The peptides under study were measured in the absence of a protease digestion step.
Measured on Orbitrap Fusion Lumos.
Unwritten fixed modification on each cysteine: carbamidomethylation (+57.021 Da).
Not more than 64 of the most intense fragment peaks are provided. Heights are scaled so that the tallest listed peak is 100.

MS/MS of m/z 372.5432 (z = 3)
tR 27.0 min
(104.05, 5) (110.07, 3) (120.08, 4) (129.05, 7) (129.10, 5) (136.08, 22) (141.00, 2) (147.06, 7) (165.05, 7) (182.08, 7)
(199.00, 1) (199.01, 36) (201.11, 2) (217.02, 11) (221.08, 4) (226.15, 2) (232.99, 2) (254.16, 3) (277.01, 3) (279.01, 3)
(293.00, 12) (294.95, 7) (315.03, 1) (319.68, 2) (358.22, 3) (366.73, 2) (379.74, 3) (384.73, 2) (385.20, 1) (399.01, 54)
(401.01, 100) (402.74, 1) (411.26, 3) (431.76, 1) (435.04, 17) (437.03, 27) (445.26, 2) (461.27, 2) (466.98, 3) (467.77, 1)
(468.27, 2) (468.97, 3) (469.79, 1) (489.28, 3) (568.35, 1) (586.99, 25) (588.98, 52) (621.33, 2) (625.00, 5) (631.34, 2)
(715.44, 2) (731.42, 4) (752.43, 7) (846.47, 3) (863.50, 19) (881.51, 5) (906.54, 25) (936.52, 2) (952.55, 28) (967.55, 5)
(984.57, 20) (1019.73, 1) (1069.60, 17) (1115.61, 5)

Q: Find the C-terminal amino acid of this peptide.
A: Y, tyrosine.

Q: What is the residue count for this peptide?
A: A total of 9 residues.

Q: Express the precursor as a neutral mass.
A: Computed: 1114.608 Da. Method: (m/z − 1.00728) × 3.

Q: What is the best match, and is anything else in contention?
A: MPRPRPKAY 99%

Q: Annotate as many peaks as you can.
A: immonium M 104.05; immonium Y 136.08; y1 182.08; b5 2+ 319.68; b3 385.20; b8 2+ 467.77; b5-NH3 621.33; y6 731.42; b7-NH3 846.47; b7 863.50; y8-NH3 967.55; y8 984.57; p 1115.61

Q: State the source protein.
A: Claudin-23 (CLDN23, Q96B33, Homo sapiens), residues 249 to 257.